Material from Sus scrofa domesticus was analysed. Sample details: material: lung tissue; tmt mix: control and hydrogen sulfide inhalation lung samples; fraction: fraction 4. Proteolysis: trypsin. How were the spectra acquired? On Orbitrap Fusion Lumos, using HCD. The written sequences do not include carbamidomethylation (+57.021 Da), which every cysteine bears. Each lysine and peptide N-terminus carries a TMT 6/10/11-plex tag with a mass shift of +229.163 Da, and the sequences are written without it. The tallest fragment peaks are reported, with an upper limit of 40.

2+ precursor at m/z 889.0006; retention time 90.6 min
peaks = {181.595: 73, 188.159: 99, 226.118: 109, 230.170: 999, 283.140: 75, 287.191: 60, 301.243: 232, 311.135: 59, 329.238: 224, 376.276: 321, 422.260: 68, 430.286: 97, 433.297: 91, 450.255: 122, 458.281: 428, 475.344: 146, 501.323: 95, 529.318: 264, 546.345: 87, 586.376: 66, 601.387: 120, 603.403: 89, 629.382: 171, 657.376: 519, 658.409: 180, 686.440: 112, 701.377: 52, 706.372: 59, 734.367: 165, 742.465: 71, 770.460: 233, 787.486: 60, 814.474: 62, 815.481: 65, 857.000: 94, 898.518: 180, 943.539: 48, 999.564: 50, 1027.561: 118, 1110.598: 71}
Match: VEAQLQEM[Oxidation]QVK - high, 99%
Modified residues: oxidation on M8
Elemental formula: C71[13C]8H135N17[15N]2O24S
Calculated mass: 1775.9857 Da
Precursor mass error: +0.5 ppm
Explained intensity: 75%
Bond coverage: 10 of 10
Residues the ladder does not order: none
Peak identities: 230.170 (intact tag), 301.243 (a_1), 329.238 (b_1), 376.276 (y_1), 430.286 (a_2), 458.281 (b_2), 475.344 (y_2), 501.323 (a_3), 529.318 (b_3), 586.376 (y_3-NH3), 603.403 (y_3), 629.382 (a_4), 657.376 (b_4), 686.440 (y_4-CH4SO), 742.465 (a_5), 770.460 (b_5), 815.481 (y_5-CH4SO), 857.000 (prec-CH4SO 2+), 898.518 (b_6), 943.539 (y_6-CH4SO), 999.564 (a_7), 1027.561 (b_7), 1110.598 (b_8-CH4SO)